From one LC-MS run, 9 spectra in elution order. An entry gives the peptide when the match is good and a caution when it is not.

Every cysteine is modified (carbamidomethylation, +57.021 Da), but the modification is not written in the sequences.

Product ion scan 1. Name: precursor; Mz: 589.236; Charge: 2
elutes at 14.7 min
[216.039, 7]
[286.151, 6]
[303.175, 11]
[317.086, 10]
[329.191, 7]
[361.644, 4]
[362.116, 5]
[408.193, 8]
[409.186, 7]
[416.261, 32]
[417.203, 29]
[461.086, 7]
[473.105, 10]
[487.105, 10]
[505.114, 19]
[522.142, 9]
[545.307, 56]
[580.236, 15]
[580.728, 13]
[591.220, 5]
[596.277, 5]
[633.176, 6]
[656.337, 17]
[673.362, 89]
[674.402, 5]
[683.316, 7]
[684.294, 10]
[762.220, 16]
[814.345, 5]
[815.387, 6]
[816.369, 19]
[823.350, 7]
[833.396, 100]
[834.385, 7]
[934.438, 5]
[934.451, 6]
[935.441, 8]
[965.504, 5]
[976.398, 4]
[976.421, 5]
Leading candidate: Y[Phospho]TCQELQR
Match probability: 90%
Modified residues: phosphorylation on Y1
Elemental formula: C45H73N14O19PS
Monoisotopic mass: 1176.4635 Da
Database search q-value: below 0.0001
Protein's organism: Homo sapiens
Marked peaks: a1 = 216.039, y2-NH3 = 286.151, y2 = 303.175, a2 = 317.086, y6-H2O++ = 408.193, y3 = 416.261, y6++ = 417.203, b3-H2O = 487.105, b3 = 505.114, y4 = 545.307, parent-H2O++ = 580.236, parent-NH3++ = 580.728, b4 = 633.176, y5-NH3 = 656.337, y5 = 673.362, b5 = 762.220, y6-H2O = 815.387, y6-NH3 = 816.369, y6 = 833.396, y7 = 934.438

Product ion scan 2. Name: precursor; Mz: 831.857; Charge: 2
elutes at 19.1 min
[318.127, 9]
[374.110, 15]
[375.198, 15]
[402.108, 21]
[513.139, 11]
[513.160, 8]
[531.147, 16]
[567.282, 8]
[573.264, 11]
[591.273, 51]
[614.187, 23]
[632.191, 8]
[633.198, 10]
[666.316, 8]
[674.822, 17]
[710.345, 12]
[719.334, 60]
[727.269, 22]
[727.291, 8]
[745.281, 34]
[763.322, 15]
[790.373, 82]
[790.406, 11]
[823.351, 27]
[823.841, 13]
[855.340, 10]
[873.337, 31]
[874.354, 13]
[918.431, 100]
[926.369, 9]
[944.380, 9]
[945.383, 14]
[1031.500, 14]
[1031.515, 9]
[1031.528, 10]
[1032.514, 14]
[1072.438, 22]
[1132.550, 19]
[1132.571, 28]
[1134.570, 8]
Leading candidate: Y[Phospho]ASETLQAQSEEAR
Match probability: 99%
Modified residues: phosphorylation on Y1
Elemental formula: C65H104N19O30P
Monoisotopic mass: 1661.6934 Da
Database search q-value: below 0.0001
Protein's organism: Homo sapiens
Marked peaks: a3 = 374.110, y3 = 375.198, b3 = 402.108, b4-H2O = 513.139, b4 = 531.147, y5-H2O = 573.264, y5 = 591.273, b5-H2O = 614.187, b5 = 632.191, y12-NH3++ = 666.316, y12++ = 674.822, y13++ = 710.345, y6 = 719.334, b6-H2O = 727.269, b6 = 745.281, y7 = 790.373, parent-NH3++ = 823.351, b7-H2O = 855.340, b7 = 873.337, y8 = 918.431, b8-H2O = 926.369, b8 = 944.380, y9 = 1031.515, b9 = 1072.438, y10 = 1132.550

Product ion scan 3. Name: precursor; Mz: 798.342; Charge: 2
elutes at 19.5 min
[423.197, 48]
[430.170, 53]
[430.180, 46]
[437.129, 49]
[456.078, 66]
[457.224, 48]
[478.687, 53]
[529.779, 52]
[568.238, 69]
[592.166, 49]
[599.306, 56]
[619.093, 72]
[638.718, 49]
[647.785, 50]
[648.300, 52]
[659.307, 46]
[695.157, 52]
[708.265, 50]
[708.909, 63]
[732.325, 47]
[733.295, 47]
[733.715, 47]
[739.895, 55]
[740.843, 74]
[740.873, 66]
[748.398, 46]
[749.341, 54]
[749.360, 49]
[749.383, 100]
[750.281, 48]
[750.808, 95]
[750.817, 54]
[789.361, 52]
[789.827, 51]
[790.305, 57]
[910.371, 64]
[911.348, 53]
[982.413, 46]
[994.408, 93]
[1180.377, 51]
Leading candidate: WDQTADQT[Phospho]PGATPK
Match probability: 50%
Also possible: WDQTADQTPGAT[Phospho]PK - 5%
Positional isomers that this scan does not fully resolve.
Marked peaks (best match): b3 = 430.170, y12++ = 647.785, parent-H3PO4++ = 749.360, parent-NH3++ = 789.827, y9 = 994.408

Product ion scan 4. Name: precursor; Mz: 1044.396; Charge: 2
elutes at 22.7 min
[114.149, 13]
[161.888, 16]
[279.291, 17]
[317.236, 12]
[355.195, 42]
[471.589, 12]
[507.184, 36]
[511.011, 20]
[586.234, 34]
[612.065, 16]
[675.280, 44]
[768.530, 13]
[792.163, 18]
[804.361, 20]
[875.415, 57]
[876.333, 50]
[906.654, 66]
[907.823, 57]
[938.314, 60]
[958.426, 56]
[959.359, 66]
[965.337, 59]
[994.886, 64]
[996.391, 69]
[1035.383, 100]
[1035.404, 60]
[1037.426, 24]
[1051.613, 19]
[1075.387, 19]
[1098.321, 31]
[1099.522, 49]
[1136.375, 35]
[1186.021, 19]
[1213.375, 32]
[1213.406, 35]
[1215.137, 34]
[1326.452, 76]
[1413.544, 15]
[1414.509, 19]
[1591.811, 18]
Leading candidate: TASSCPASLTCDCY[Phospho]ATDK
Match probability: 55%
Marked peaks: b5 = 507.184, b6-H2O = 586.234, b7 = 675.280, b10-H2O = 958.426, parent-H2O++ = 1035.383, y9 = 1213.375, y10 = 1326.452

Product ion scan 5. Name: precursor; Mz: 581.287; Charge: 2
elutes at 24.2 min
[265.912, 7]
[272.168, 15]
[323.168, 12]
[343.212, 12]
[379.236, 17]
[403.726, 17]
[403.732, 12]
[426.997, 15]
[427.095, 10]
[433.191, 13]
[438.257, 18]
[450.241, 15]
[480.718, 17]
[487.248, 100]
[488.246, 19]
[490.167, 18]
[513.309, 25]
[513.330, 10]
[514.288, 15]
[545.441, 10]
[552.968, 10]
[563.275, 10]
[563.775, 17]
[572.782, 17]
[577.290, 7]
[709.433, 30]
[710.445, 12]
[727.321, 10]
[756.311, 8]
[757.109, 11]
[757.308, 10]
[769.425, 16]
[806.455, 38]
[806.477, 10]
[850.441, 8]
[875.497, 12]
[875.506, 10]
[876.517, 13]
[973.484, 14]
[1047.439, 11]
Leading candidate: STPS[Phospho]PVLQPR
Match probability: 90%
Modified residues: phosphorylation on S4
Elemental formula: C47H81N14O18P
Monoisotopic mass: 1160.5591 Da
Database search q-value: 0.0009
Protein's organism: Homo sapiens
Marked peaks: y2 = 272.168, y8-H3PO4++ = 438.257, y8++ = 487.248, y4 = 513.309, parent-NH3++ = 572.782, y6 = 709.433, y8-H3PO4 = 875.506, y8 = 973.484

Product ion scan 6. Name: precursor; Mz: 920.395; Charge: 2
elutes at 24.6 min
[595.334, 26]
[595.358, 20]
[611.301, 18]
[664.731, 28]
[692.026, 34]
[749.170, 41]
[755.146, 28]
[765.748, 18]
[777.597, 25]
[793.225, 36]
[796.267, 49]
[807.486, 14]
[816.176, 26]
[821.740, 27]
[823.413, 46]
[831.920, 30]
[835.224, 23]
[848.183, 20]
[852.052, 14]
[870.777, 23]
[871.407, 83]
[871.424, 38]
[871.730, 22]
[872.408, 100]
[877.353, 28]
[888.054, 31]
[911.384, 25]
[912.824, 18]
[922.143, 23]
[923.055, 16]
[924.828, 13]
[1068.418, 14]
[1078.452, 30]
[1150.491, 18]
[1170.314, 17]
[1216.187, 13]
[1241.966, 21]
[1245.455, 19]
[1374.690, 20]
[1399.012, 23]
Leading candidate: SLS[Phospho]PLGGRDDS[Phospho]PVSHR
Match probability: 45%
Also possible: S[Phospho]LSPLGGRDDS[Phospho]PVSHR - 45%
Positional isomers that this scan does not fully resolve.
Protein's organism: Homo sapiens
Marked peaks (best match): y5 = 595.334, parent-H3PO4++ = 871.407, y7 = 877.353, parent-H2O++ = 911.384, b10 = 1078.452, b11 = 1245.455, y13-H3PO4 = 1374.690

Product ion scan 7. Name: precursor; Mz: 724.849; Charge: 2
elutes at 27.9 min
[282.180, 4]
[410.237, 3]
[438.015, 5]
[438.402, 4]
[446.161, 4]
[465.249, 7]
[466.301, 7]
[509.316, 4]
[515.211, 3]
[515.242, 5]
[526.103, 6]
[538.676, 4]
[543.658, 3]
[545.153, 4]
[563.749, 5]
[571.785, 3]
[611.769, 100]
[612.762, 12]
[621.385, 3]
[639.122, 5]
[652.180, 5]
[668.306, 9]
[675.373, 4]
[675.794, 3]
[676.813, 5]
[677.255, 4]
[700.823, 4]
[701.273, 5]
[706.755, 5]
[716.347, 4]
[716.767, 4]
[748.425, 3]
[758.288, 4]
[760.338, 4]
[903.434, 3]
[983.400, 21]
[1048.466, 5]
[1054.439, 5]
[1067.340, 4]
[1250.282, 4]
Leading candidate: LLPAAGPAGGEPY[Phospho]R
Match probability: 99%
Modified residues: phosphorylation on Y13
Elemental formula: C62H98N17O21P
Monoisotopic mass: 1447.6861 Da
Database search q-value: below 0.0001
Protein's organism: Homo sapiens
Marked peaks: internal LPA = 282.180, internal PAAGPA = 465.249, b5 = 466.301, y3 = 515.211, y12++ = 611.769, y13++ = 668.306, y5 = 701.273, parent-NH3++ = 716.347, b9 = 748.425, y6 = 758.288, y9 = 983.400, y10 = 1054.439

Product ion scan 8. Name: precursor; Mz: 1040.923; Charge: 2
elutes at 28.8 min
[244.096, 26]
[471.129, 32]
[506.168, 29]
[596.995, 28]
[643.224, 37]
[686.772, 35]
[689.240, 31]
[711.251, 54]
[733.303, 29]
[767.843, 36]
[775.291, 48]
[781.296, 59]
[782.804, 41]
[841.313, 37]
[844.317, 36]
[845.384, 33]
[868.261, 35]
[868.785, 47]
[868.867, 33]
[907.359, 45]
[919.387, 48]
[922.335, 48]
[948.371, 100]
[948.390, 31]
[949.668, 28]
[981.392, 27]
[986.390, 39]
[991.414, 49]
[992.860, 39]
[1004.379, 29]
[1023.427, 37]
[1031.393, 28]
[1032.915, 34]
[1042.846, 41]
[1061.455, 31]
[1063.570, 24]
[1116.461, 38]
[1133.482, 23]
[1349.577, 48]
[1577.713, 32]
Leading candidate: NETCSNNTVISQDLDY[Phospho]K
Match probability: 90%
Modified residues: phosphorylation on Y16
Elemental formula: C81H130N23O37PS
Monoisotopic mass: 2079.8456 Da
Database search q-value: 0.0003
Protein's organism: Homo sapiens
Marked peaks: b2 = 244.096, y6-NH3 = 844.317, y14++ = 868.867, y15++ = 919.387, y7 = 948.371, y8 = 1061.455, b10-NH3 = 1116.461, b10 = 1133.482

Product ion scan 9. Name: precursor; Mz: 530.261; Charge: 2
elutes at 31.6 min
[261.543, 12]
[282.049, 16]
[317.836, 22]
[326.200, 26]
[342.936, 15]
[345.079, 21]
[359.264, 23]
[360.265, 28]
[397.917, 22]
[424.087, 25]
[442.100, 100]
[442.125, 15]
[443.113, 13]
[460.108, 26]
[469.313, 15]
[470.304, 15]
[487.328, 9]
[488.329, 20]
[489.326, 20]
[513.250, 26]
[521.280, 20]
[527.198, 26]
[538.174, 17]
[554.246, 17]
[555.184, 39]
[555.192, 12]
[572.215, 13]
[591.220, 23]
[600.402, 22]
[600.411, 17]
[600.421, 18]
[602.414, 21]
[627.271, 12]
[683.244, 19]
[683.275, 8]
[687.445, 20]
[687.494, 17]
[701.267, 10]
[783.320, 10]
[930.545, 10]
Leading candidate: EY[Phospho]SLQVLK
Match probability: 99%
Modified residues: phosphorylation on Y2
Elemental formula: C45H75N10O17P
Monoisotopic mass: 1058.5049 Da
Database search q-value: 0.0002
Protein's organism: Homo sapiens
Marked peaks: a2 = 345.079, y3 = 359.264, b3-H2O = 442.100, b3 = 460.108, y4-H2O = 469.313, y4-NH3 = 470.304, y4 = 487.328, b4-H2O = 555.184, internal Y[Phospho]SLQ = 572.215, y5 = 600.411, b5-H2O = 683.244, y6 = 687.445, b5 = 701.267

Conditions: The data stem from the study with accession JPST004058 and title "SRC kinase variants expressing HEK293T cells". The sample was prepared from Homo sapiens. HEK293T cells expressing GFP-fused SRC kinase domain variants were compared with GFP-only control cells. Phosphopeptides were enriched and analysed by phosphoproteomics to study the effects of the variants. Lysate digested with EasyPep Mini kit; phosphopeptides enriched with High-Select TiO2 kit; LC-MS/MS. Sample conditions: strain: HEK293T; material: cell lysate; extract: TiO2 phosphopeptide enrichment. Proteins were cut into peptides with trypsin.